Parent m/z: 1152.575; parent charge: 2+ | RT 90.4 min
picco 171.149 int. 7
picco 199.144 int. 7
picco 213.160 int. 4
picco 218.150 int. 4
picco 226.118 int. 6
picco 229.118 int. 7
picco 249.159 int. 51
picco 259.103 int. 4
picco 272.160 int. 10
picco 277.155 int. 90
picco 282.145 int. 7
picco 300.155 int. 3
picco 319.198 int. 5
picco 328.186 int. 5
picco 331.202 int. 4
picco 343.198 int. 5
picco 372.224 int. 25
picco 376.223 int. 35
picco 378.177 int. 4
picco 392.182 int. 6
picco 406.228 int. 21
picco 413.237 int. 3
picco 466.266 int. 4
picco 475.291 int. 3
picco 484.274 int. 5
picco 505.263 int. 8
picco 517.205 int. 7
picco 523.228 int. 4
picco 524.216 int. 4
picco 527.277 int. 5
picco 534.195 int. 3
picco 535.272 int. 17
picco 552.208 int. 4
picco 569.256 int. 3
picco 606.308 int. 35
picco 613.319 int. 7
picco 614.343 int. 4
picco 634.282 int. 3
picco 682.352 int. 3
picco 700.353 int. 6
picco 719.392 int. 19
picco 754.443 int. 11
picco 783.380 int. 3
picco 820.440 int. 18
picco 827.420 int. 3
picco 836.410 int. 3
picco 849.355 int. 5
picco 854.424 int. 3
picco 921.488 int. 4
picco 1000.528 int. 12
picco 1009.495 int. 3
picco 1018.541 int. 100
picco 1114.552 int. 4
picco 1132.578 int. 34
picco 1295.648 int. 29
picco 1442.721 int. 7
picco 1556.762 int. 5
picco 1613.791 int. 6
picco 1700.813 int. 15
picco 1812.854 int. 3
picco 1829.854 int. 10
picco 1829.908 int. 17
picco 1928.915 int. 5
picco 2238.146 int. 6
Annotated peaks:
  218.150 y2
  319.198 y3
  406.228 y4
  535.272 y5
  606.308 y6
  719.392 y7
  820.440 y8
  921.488 y9
  1018.541 y10
  1132.578 y11
  1295.648 y12
  1442.721 y13
  1556.762 y14
  1613.791 y15
  1700.813 y16
  1829.854 y17
  1928.915 y18
  277.155 b2
  376.223 b3
  475.291 b4
  1009.495 b9
  1000.528 y10-H2O
  249.159 a2
  171.149 int(VV-CO)
  199.144 int(VV)
  213.160 int(LV)
  229.118 int(VE)
  259.103 int(SGN)
  282.145 int(PTT-H2O)
  300.155 int(PTT)
  328.186 int(VVE)
  413.237 int(PTTL)
  484.274 int(PTTLA)
  613.319 int(PTTLAE)
Possible peptides:
- YLVVESGNFYNPTTLAESTAK, probability 0.99
PTMs: none
Explained intensity: 77%
Cleavages seen: 18 of 20
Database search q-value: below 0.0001
Source protein: Adenylate kinase 8 (g.17933, A0A1B6FAH0)
Precursor neutral mass: 2303.135 Da
Order not shown by the fragments: Y1-L2, A20-K21

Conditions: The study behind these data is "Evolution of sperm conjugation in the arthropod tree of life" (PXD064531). Proteins were proteolysed with trypsin. Acquisition was done on Orbitrap Fusion Lumos.